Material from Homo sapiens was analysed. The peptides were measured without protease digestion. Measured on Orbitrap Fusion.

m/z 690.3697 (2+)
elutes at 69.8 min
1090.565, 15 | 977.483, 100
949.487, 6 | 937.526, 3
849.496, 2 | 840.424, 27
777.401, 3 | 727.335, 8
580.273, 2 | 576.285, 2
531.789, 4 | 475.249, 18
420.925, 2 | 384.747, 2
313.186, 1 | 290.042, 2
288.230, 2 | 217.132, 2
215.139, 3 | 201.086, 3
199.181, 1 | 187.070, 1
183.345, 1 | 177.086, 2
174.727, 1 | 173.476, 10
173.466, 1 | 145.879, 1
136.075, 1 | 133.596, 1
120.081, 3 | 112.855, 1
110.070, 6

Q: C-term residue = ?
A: G, that is, glycine.

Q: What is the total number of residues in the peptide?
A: 12 amino acid residues.

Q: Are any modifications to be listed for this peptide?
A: Negative.

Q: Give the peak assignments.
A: [(110.070, "immonium H"), (120.081, "immonium F"), (177.086, "y2"), (201.086, "b2"), (215.139, "internal-IT"), (580.273, "b5"), (727.335, "b6"), (840.424, "b7"), (937.526, "y8"), (949.487, "a8"), (977.483, "b8"), (1090.565, "b9")]

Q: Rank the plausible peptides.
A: {"AEIEHFIHIITG": 0.99}